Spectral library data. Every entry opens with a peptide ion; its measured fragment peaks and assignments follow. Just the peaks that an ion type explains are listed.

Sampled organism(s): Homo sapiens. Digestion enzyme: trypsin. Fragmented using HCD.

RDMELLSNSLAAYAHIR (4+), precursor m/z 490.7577
1001.550 ... 10.8 y9
914.521 ... 12.7 y8
801.437 ... 70.9 y7
758.383 ... 21.7 b6
730.399 ... 75.1 y6
659.363 ... 39.6 y5
645.303 ... 100.0 b5
617.309 ... 21.4 a5
601.819 ... 7.5 y11++
532.219 ... 96.0 b4
504.224 ... 15.1 a4
496.301 ... 26.2 y4
425.263 ... 16.2 y3
403.177 ... 16.2 b3
401.223 ... 21.0 y7++
365.703 ... 11.5 y6++
330.185 ... 8.4 y5++
315.164 ... 5.6 internal-LSN
289.115 ... 9.5 internal-SNS
288.203 ... 20.0 y2
272.135 ... 9.4 b2
271.104 ... 15.1 internal-SNS-H2O
213.135 ... 7.6 y3++
202.083 ... 23.4 internal-SN
201.124 ... 19.2 internal-LS
185.128 ... 5.1 internal-LA
175.119 ... 33.9 y1
173.129 ... 21.3 internal-LS-CO
136.076 ... 72.6 immonium Y
110.072 ... 15.3 immonium H
104.053 ... 11.3 immonium M
102.056 ... 21.8 immonium E
Certainty: 99%

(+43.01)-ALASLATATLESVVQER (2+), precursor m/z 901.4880
1503.800 ... 12.4 y14
1416.765 ... 11.5 y13
1303.681 ... 57.3 y12
1285.671 ... 14.3 y12-H2O
1232.644 ... 61.5 y11
1214.628 ... 8.8 y11-H2O
1131.598 ... 44.5 y10
1113.589 ... 6.3 y10-H2O
1060.560 ... 76.3 y9
959.512 ... 34.9 y8
938.536 ... 17.0 b10-H2O
892.472 ... 5.8 parent-H2O++
846.429 ... 58.6 y7
843.454 ... 7.5 b9
825.442 ... 18.8 b9-H2O
743.395 ... 5.5 y14-H2O++
724.397 ... 42.2 b8-H2O
717.388 ... 44.6 y6
671.370 ... 17.3 b7
653.360 ... 25.8 b7-H2O
630.357 ... 17.8 y5
570.322 ... 48.5 b6
531.287 ... 37.6 y4
499.286 ... 40.3 b5
481.275 ... 95.1 b5-H2O
432.219 ... 35.3 y3
386.203 ... 40.3 b4
368.192 ... 100.0 b4-H2O
343.196 ... 5.4 internal-ASLA
304.160 ... 21.6 y2
299.170 ... 63.1 b3
272.159 ... 7.5 internal-LAS
254.149 ... 11.9 internal-LAS-H2O
243.134 ... 6.2 internal-LE
228.133 ... 61.1 b2
201.122 ... 5.4 internal-SL
200.139 ... 5.7 a2
185.128 ... 5.1 internal-LA
175.119 ... 27.3 y1
101.071 ... 6.7 immonium Q
Certainty: 99%